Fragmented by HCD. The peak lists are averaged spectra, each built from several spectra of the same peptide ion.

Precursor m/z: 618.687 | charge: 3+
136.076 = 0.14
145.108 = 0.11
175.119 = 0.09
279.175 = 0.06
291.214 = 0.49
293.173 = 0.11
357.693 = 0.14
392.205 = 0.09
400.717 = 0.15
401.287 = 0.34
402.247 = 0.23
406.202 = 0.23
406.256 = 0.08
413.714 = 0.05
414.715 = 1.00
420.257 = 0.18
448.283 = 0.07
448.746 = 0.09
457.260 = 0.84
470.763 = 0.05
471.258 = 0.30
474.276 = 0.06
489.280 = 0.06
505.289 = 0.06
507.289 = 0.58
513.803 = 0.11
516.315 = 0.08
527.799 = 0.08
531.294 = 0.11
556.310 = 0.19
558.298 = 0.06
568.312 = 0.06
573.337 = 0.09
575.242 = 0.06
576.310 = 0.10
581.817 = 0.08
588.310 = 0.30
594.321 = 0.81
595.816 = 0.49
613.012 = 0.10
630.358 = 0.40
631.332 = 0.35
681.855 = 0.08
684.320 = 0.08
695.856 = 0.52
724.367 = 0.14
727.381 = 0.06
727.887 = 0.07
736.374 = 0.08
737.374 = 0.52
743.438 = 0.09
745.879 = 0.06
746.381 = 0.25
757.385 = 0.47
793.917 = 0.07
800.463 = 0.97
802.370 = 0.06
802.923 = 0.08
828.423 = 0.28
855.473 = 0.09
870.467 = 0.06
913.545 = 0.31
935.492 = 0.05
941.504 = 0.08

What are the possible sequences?
[iTRAQ4plex]-FRHENIIGINDIIR, probability 0.99

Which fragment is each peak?
b5++ = 414.715 | y7 = 800.463 | y5 = 630.358 | y3 = 401.287 | y8 = 913.545 | b6++ = 471.258 | b5 = 828.423 | b5-NH3++ = 406.202 | b8++ = 556.310 | b4++ = 357.693 | b3++ = 293.173 | cleaved tag = 145.108 | prec-NH3+++ = 613.012 | y1 = 175.119 | y6 = 743.438 | b6 = 941.504 | y4 = 516.315 | b7++ = 527.799 | b2 = 448.283 | b11++ isotope = 727.887 | b3-NH3 = 568.312 | b11++ = 727.381

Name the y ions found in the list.
y1, y3, y4, y5, y6, y7 and y8.

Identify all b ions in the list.
b2, b3, b4, b5, b6, b7, b8 and b11.